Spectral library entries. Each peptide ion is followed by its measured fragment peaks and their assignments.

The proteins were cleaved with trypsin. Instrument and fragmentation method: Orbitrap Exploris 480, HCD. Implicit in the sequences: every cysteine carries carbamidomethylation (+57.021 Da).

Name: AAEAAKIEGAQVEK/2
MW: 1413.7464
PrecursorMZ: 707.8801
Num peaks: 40
102.055 16 immonium E
115.086 18 a2
129.102 53 y1-H2O
130.086 14 y1-NH3
143.081 42 b2
147.112 42 y1
200.139 13 internal-AK
201.087 13 internal-AE
258.144 23 y2-H2O
272.123 53 b3
276.155 40 y2
343.160 53 b4
369.176 10
375.223 22 y3
386.206 14 a5
414.197 42 b5
501.285 15 y9++
520.772 13 b11++
536.803 12 y10++
542.292 12 b6
558.268 10
572.321 35 y11++
627.835 10 y12-H2O++
631.340 36 y6
636.842 38 y12++
655.376 33 b7
672.358 18 y13++
698.869 20 precursor-H2O++
699.369 21 precursor-NH3++
760.382 64 y7
784.419 24 b8
873.466 100 y8
912.475 14 b10
1001.561 67 y9
1040.536 31 b11
1072.599 45 y10
1139.603 22 b12
1143.634 21 y11
1268.647 20 b13
1272.676 9 y12
Match confidence: 99%

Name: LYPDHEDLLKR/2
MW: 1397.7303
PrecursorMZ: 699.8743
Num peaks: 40
110.071 4 immonium H
129.102 7
136.075 14 immonium Y
147.113 2
175.119 10 y1
191.084 4
201.123 5
228.134 2
249.159 23 a2
277.154 7 b2
350.146 2 internal-PDH
455.758 21 y7++
476.724 3
513.274 6 y8++
529.380 4 y4
540.277 2
552.793 11 y9-H2O++
561.798 100 y9++
586.272 7
594.210 2
635.301 3
643.329 14 y10++
644.420 4
667.337 5
667.830 4
668.824 4
681.406 2
690.345 2
690.850 3
773.451 7 y6
774.465 2
888.449 3
910.509 8 y7
916.482 2
952.444 5
969.468 3
1025.526 5
1026.551 2
1079.548 2
1122.589 29 y9
Match confidence: 99%

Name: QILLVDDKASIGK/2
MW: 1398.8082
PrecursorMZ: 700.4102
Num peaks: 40
120.080 21
129.102 36 y1-H2O
136.075 30
147.112 25 y1
175.118 55
196.144 17
197.128 20
204.134 29 y2
214.154 88 a2
221.128 18
224.138 19 b2-H2O
233.131 17
235.074 14
242.149 59 b2
244.165 49
285.155 15
286.149 22
306.111 27
338.206 21 b3-NH3
355.233 36 b3
433.203 16
451.291 17 b4-NH3
523.296 16 y10++
579.838 19 y11++
682.407 19 b6
683.385 56
691.407 81 precursor-H2O++
691.903 100 precursor-NH3++
718.408 18 y7
796.403 15
796.896 57
813.866 16
833.435 66 y8
840.414 59
896.953 22
932.502 82 y9
940.487 16
1045.585 61 y10
1134.572 21
1158.670 79 y11
Match confidence: 99%